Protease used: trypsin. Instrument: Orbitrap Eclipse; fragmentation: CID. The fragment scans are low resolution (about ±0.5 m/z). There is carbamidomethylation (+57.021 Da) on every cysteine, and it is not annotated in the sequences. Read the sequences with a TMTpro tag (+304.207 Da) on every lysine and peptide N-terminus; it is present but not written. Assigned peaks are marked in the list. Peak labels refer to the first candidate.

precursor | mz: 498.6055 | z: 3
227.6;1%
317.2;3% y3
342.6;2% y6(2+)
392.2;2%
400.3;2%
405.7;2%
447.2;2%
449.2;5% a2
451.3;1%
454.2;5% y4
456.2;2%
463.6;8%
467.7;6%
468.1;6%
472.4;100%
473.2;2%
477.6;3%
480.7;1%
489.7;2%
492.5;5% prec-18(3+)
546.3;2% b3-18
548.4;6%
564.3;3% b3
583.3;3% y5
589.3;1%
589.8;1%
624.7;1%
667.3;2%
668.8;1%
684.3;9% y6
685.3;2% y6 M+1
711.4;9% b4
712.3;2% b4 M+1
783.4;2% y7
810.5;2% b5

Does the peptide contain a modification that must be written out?
Nope.

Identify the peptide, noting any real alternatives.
{"TASFVTEHAAR": "confident, 99%"}

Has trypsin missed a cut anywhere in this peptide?
No missed sites.

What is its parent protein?
Ribonucleoside-diphosphate reductase (KY5_5351c, A0A291QF80), residues 122 to 132.

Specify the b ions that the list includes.
b3, b4 and b5.

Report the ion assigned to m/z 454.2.
m/z 454.2 = y4; the last 4 residues (HAAR), charge 1+.